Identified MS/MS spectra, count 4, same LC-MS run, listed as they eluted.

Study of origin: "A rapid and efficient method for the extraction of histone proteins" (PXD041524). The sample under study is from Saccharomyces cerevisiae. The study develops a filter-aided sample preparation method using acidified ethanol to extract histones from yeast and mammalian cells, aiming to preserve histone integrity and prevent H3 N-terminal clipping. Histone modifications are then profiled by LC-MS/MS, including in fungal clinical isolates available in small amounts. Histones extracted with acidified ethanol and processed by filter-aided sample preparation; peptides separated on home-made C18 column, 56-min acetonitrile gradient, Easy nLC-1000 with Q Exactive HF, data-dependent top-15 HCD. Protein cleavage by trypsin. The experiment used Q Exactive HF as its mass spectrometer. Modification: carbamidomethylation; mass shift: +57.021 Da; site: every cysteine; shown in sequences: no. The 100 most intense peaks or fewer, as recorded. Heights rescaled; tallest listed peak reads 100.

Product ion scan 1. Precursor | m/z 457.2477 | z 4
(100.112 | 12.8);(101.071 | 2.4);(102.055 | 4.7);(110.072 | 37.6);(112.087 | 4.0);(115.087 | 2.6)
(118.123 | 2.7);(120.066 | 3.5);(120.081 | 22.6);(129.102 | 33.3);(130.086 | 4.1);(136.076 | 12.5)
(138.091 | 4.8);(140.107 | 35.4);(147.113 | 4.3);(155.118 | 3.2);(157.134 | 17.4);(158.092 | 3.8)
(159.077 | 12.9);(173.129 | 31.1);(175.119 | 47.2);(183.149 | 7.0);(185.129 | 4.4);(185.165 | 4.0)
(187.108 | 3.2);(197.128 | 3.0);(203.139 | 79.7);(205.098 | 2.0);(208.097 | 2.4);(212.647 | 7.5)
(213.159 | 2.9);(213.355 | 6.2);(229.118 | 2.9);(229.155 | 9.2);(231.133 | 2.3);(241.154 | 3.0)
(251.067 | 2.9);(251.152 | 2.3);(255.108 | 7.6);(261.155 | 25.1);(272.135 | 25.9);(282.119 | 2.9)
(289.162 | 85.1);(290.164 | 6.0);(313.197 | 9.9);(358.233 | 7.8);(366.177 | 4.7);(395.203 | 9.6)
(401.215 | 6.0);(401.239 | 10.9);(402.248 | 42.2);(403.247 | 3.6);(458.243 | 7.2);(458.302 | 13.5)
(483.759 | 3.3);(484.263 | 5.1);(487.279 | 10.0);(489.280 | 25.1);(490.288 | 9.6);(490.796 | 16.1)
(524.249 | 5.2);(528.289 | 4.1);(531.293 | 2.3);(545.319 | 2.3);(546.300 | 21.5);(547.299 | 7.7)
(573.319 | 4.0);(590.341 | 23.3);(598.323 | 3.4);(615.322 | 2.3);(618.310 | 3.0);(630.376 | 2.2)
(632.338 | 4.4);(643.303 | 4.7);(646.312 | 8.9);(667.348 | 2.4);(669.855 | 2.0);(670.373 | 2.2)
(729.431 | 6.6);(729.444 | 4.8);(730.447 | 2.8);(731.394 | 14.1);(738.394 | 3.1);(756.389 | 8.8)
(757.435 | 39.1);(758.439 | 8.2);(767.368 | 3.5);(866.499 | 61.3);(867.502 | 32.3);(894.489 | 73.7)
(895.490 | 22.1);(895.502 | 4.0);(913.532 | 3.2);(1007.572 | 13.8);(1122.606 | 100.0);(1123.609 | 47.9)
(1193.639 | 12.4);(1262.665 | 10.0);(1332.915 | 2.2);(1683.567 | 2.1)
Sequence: GVRPYK[Propionyl]HIDASGSINR (prob. 90%)
Modified residues: propionylation on K6
Calculated monoisotopic mass: 1824.9595 Da
Ion assignments:
  1122.606 b_9+
  289.162 y_2+
  894.489 b_7+
  866.499 a_7+
  1123.609 b_9+ isotope
  175.119 y_1+
  402.248 y_3+
  757.435 b_6+
  110.072 imm. H
  129.102 a_2+
  867.502 a_7+ isotope
  272.135 y_2-NH3+
  489.280 y_4+
  895.490 b_7+ isotope
  546.300 y_5+
  1007.572 b_8+
  159.077 internal-AS
  136.076 imm. Y
  1193.639 b_10+
  1262.665 b_11-H2O+
  313.197 b_3+
  758.439 b_6+ isotope
  547.299 y_5+ isotope
  290.164 y_2+ isotope
  729.444 a_6+
  366.177 internal-HID
  632.338 b_11-NH3++
  528.289 y_5-H2O+
  573.319 b_5+
  112.087 imm. R-NH3
  158.092 y_1-NH3+
  403.247 y_3+ isotope
  229.118 internal-ID
  730.447 a_6+ isotope
  251.152 internal-HI
  615.322 y_6-H2O+
  545.319 a_5+

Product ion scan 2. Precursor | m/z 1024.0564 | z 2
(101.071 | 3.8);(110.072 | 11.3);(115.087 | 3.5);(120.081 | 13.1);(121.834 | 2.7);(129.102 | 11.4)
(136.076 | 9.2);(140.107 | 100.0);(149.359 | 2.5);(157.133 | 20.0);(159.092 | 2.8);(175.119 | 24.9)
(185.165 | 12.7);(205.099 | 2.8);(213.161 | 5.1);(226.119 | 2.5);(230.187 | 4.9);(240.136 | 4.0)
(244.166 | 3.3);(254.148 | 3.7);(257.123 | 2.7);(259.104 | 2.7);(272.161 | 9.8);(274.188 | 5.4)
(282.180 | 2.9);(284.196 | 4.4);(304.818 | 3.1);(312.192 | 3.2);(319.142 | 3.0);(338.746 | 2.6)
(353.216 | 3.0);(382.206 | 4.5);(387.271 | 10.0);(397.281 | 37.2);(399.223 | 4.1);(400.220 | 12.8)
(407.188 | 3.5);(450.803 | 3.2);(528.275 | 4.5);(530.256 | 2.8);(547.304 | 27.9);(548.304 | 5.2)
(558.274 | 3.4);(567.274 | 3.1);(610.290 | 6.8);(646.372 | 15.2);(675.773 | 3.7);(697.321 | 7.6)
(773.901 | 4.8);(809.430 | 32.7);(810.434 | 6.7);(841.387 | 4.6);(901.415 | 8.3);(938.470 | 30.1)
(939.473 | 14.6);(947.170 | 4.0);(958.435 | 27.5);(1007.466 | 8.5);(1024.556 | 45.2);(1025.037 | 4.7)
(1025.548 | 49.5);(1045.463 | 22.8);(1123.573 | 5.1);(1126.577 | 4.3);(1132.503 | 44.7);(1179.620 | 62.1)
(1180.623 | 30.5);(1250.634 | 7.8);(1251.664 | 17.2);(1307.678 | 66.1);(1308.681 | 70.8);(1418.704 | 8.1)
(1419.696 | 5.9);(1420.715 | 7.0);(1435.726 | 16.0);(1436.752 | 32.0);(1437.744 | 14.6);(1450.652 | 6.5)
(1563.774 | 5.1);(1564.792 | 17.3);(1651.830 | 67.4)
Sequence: LVK[Propionyl]SQQGAGK[Propionyl]EYVCIVR (prob. 90%)
Modified residues: propionylation on K3 and propionylation on K10
Calculated monoisotopic mass: 2046.0932 Da
Source protein: H/ACA ribonucleoprotein complex subunit CBF5 (CBF5, P33322)
Ion assignments:
  1308.681 y_11+ isotope
  1307.678 y_11+
  1179.620 y_9+
  397.281 b_3+
  809.430 y_6+
  1180.623 y_9+ isotope
  938.470 y_7+
  547.304 y_4+
  175.119 y_1+
  1435.726 y_12+
  646.372 y_5+
  939.473 y_7+ isotope
  400.220 internal-K[Propionyl]SQ
  185.165 a_2+
  387.271 y_3+
  136.076 imm. Y
  1418.704 y_12-NH3+
  1250.634 y_10+
  810.434 y_6+ isotope
  1419.696 y_12-NH3+ isotope
  274.188 y_2+
  548.304 y_4+ isotope
  213.161 b_2+
  1563.774 y_13+
  773.901 y_13-NH3++
  528.275 internal-K[Propionyl]SQQ
  382.206 internal-K[Propionyl]SQ-H2O
  101.071 imm. Q
  257.123 internal-QGA

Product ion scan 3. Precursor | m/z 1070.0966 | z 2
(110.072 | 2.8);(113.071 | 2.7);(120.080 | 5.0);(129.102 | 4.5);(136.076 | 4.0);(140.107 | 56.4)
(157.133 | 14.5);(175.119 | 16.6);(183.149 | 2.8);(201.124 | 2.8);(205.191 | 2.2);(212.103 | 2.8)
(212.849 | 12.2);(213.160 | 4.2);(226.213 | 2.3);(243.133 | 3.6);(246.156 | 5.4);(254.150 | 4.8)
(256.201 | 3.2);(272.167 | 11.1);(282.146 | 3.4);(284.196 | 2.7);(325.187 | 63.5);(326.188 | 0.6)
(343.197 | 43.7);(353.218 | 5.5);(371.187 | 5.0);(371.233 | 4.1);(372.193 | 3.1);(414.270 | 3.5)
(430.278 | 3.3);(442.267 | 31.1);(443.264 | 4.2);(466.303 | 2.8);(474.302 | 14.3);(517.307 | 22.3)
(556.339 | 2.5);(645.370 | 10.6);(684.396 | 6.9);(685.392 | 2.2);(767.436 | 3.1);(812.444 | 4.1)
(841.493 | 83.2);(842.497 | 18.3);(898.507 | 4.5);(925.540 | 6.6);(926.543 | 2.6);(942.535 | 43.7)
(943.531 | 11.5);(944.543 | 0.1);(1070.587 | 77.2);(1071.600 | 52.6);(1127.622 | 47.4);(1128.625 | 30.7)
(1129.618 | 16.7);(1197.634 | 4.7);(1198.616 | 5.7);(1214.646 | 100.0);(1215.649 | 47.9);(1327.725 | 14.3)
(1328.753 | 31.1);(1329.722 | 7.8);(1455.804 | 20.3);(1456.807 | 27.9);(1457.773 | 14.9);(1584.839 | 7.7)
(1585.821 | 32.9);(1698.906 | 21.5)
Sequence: ASK[Propionyl]VLEQLSGQTPVQSK[Propionyl]AR (prob. 90%)
Modified residues: propionylation on K3 and propionylation on K17
Calculated monoisotopic mass: 2138.1695 Da
Ion assignments:
  1214.646 y_11+
  841.493 y_7+
  325.187 b_3-H2O+
  1215.649 y_11+ isotope
  1127.622 y_10+
  343.197 b_3+
  942.535 y_8+
  442.267 b_4+
  1128.625 y_10+ isotope
  1456.807 y_13+ isotope
  517.307 y_4+
  1455.804 y_13+
  842.497 y_7+ isotope
  175.119 y_1+
  1327.725 y_12+
  943.531 y_8+ isotope
  645.370 y_5+
  1584.839 y_14+
  684.396 b_6+
  925.540 b_8+
  246.156 y_2+
  1197.634 b_11+
  213.160 internal-VL
  812.444 b_7+
  243.133 internal-LE
  414.270 a_4+
  430.278 y_3+
  256.201 internal-K[Propionyl]V-CO
  201.124 internal-LS
  284.196 internal-K[Propionyl]V
  926.543 b_8+ isotope
  326.188 b_3-H2O+ isotope

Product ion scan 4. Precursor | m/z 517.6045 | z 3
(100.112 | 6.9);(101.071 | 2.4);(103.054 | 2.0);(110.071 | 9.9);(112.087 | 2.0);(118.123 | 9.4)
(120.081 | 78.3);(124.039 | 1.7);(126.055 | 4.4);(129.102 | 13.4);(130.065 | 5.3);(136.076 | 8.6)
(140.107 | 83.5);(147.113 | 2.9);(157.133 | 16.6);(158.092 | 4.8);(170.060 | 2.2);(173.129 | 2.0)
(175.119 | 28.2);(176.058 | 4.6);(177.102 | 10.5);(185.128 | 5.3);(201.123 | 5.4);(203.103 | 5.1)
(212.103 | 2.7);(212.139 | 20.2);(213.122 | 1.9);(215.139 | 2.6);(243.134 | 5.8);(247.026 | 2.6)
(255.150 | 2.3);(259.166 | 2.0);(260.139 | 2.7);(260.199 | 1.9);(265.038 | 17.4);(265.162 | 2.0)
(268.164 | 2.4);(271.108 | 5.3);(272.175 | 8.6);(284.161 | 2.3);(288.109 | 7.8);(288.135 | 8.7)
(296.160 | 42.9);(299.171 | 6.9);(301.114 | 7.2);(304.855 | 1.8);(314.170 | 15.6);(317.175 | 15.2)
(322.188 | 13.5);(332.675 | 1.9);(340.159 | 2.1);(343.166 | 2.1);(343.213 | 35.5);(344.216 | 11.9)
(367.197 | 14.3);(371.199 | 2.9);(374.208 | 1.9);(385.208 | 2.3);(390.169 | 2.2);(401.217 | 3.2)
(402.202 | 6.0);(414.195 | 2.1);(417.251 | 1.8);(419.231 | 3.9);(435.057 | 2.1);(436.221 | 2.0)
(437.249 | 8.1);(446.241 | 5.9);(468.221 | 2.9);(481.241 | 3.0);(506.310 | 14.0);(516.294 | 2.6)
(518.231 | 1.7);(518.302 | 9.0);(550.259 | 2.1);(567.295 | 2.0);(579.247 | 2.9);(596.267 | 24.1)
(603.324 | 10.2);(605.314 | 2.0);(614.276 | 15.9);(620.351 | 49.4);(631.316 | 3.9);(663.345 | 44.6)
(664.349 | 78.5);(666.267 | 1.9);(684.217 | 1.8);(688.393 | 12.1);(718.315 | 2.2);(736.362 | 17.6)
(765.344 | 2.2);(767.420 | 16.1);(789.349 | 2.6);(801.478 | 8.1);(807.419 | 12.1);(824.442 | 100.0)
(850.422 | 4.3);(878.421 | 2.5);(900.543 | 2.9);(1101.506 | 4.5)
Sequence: EK[Propionyl]ANDIGFNK[Propionyl]FR (prob. 90%)
Modified residues: propionylation on K2 and propionylation on K10
Calculated monoisotopic mass: 1549.7889 Da
Source protein: Small ribosomal subunit protein uS14A (RPS29A, P41057)
Ion assignments:
  824.442 y_6+
  120.081 imm. F
  620.351 y_4+
  296.160 b_2-H2O+
  175.119 y_1+
  596.267 b_5-H2O+
  767.420 y_5+
  614.276 b_5+
  314.170 b_2+
  367.197 b_3-H2O+
  506.310 y_3+
  322.188 y_2+
  807.419 y_6-NH3+
  603.324 y_4-NH3+
  301.114 internal-AND
  299.171 internal-NK[Propionyl]
  446.241 internal-FNK[Propionyl]
  158.092 y_1-NH3+
  481.241 b_4-H2O+
  385.208 b_3+
  112.087 imm. R-NH3